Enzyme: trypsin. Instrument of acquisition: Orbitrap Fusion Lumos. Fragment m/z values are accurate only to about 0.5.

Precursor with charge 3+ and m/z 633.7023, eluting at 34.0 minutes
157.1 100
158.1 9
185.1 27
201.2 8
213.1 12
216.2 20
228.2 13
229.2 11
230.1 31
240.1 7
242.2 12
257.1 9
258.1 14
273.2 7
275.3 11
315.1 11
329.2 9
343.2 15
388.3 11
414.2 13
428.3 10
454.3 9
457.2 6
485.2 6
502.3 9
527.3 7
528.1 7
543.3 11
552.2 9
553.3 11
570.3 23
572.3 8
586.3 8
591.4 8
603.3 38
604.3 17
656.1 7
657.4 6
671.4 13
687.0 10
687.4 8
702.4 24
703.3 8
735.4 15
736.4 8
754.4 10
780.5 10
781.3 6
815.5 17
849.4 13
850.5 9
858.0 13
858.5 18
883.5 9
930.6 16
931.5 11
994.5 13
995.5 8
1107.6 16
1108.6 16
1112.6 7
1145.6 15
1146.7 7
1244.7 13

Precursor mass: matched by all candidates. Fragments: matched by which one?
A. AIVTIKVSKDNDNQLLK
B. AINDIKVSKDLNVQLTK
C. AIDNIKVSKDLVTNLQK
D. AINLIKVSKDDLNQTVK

C

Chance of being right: 99%
Peak annotations:
157.1,a2
185.1,b2
257.1,y2-H2O
258.1,y2-NH3
388.3,y3
414.2,b4
502.3,y4
527.3,b5
586.3,y5-NH3
603.3,y5
604.3,y5 M+1
687.0,y12²⁺
702.4,y6
703.3,y6 M+1
754.4,b7
815.5,y7
858.5,y15²⁺
930.6,y8
931.5,y8 M+1
1145.6,y10
1146.7,y10 M+1
1244.7,y11